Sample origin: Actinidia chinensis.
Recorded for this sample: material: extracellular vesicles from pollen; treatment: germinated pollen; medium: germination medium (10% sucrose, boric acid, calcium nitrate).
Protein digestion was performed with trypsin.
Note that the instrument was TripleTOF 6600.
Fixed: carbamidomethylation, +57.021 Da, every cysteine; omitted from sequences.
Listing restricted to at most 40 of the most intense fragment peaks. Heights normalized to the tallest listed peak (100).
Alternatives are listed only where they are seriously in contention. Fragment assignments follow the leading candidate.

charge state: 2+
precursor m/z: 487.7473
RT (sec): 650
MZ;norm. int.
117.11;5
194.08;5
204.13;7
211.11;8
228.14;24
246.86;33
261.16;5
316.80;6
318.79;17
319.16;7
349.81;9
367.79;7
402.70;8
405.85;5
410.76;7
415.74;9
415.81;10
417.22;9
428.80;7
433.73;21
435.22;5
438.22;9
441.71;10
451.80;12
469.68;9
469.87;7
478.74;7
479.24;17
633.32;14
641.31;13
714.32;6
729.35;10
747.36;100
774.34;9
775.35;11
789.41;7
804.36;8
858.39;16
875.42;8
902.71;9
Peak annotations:
319.16: y3
633.32: y6
747.36: y7
875.42: y8
438.22: y8++
228.14: b2
729.35: y7-H2O
858.39: y8-NH3
211.11: b2-NH3
478.74: precursor-H2O++
479.24: precursor-NH3++
Peptide matches: {"VQNTNVDGK": "almost certain"}
PTMs: none; Mass error: -2.9 ppm; Intensity explained: 44%